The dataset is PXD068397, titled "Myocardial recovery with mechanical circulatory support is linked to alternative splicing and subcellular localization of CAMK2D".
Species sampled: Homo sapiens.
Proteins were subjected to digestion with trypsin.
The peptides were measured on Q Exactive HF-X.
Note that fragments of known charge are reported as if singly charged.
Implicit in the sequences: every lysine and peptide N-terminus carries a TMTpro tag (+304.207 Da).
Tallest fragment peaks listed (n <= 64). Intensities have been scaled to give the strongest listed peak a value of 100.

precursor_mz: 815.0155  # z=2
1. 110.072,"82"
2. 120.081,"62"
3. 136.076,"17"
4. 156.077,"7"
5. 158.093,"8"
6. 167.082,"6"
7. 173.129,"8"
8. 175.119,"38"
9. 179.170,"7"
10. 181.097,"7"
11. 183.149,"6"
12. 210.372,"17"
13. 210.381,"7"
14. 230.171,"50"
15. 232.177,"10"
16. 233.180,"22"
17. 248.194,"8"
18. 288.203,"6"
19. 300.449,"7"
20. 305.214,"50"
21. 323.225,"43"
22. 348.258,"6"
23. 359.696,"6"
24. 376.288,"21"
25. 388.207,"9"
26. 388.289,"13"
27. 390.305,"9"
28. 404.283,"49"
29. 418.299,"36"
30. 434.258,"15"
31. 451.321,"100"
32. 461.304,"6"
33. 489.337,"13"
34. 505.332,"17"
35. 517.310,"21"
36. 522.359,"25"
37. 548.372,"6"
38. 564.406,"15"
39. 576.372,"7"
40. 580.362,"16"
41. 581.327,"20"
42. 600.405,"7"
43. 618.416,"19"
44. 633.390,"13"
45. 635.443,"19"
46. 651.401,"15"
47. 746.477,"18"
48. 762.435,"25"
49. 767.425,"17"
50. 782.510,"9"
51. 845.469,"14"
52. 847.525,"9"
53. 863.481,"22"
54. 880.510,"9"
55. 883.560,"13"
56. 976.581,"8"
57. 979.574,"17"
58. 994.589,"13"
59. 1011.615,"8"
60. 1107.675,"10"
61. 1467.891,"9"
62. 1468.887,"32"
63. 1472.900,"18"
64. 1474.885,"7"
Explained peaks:
y1 451.321
y2 522.359
y3 635.443
y4 782.510
y5 883.560
y6 1011.615
b1 404.283
b2 505.332
b3 618.416
b4 746.477
b5 847.525
b6 994.589
b7 1107.675
b3-18 600.405
b6-18 976.581
a1 376.288
Imm-F 120.081
cleaved tag 305.214
Rank 1: VTLQTFLAK
P(correct): 0.99
Other candidates: -
PTMs: only the fixed ones; Elemental formula: C64[13C]14H131N13[15N]4O19; Bonds covered: 8 of 8; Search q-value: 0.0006; Taxon: Homo sapiens; Order not fixed by the main ion series: none